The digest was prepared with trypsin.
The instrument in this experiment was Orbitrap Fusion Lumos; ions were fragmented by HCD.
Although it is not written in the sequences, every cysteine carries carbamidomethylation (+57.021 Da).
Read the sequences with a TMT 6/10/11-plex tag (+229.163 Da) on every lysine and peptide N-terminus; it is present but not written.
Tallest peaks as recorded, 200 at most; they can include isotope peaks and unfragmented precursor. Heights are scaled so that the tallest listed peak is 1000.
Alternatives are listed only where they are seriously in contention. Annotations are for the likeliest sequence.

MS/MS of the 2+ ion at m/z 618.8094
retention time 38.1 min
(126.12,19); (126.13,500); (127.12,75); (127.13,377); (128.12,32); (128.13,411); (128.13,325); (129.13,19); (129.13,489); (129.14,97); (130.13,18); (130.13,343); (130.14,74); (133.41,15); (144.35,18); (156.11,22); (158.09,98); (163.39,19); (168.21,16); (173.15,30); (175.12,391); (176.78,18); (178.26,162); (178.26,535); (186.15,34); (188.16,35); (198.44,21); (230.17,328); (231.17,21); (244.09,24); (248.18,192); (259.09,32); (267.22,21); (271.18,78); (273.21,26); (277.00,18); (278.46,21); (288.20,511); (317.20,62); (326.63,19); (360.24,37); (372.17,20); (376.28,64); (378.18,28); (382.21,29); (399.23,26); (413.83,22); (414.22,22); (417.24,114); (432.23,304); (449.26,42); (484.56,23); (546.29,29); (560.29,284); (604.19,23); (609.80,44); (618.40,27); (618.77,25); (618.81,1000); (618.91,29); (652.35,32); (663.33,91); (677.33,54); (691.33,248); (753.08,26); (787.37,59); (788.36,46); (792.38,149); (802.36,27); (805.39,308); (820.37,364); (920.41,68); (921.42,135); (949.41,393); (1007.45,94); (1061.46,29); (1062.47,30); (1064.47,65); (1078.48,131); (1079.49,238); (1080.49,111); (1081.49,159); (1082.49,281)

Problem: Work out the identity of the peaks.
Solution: reporter = 126.12 | reporter = 126.13 | reporter = 127.12 | reporter = 127.13 | reporter = 128.12 | reporter = 128.13 | reporter = 128.13 | reporter = 129.13 | reporter = 129.13 | reporter = 129.14 | reporter = 130.13 | reporter = 130.13 | reporter = 130.14 | y1-NH3 = 158.09 | y1 = 175.12 | tag ion = 230.17 | tag ion 13C = 231.17 | internal-DQ = 244.09 | internal-EE = 259.09 | y2-NH3 = 271.18 | y2 = 288.20 | b1 = 317.20 | internal-EEL = 372.17 | y3-H2O = 399.23 | b2-H2O = 414.22 | y3 = 417.24 | b2 = 432.23 | y4 = 546.29 | b3 = 560.29 | precursor-H2O^2 = 609.80 | precursor^2 = 618.81 | a4 = 663.33 | y5 = 677.33 | b4 = 691.33 | y6-H2O = 787.37 | y6-NH3 = 788.36 | a5 = 792.38 | b5-H2O = 802.36 | y6 = 805.39 | b5 = 820.37 | y7 = 920.41 | a6 = 921.42 | b6 = 949.41

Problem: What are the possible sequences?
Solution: SDQMEELR (confidence 0.99)

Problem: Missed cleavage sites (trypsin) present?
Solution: No missed cleavages.

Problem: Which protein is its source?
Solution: Centromere-associated protein E (H671_1g1131, A0A061IRF6), residues 932 to 939 (not unique: other genes encoding it, 2).

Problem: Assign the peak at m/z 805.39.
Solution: m/z 805.39 is due to y6, that is, the last 6 residues (QMEELR), charge 1+.

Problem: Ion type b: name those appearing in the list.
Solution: b1, b2, b3, b4, b5 and b6.